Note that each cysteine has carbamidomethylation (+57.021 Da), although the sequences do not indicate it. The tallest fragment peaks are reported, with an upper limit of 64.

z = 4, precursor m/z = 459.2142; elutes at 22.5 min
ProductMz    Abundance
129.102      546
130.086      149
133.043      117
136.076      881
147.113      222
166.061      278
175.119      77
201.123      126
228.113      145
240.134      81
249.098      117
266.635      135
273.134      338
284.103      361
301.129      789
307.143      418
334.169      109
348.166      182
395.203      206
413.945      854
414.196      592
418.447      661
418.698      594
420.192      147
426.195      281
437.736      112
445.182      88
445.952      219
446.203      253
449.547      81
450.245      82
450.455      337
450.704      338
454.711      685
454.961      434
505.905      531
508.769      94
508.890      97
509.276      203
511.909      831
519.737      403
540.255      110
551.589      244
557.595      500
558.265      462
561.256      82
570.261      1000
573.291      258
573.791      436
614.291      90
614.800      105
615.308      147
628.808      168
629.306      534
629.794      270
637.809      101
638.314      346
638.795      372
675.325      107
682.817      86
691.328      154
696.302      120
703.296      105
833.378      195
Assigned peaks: y1 147.113, y2 307.143, y5 696.302, y8 2+ 519.737, y9 2+ 570.261, y10 2+ 638.795, y10 3+ 426.195, y13 3+ 511.909, y14 3+ 557.595, y14 4+ 418.447, b2 301.129, b4 445.182, b5 558.265, b6 2+ 348.166, y1-H2O 129.102, y1-NH3 130.086, b5-H2O 540.255, b10-NH3 2+ 561.256, a2 273.134, precursor-H2O 4+ 454.711, precursor-NH3 4+ 454.961, int SI 201.123, int HGSI 395.203, imm. C(cam) 133.043, imm. Y 136.076, y14 4+ isotope 418.698
What it could be: {"YHGSIHTGERPYECK": "confident"}
Modified residues: only the fixed ones
Theoretical neutral mass: 1832.8264 Da
Precursor error: +0.7 ppm
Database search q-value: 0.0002
Protein: Zinc finger protein 669 (ZNF669, Q96BR6)

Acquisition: The sample was obtained from Homo sapiens. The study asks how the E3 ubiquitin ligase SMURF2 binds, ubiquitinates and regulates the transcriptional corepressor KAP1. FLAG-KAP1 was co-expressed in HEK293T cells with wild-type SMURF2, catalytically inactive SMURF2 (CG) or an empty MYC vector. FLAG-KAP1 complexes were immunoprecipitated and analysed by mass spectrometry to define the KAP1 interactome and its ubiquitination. Conditions of this sample: strain: HEK293T; material: cells; genotype: FLAG-KAP1 overexpression. Protease: trypsin. Acquired on Q Exactive with HCD.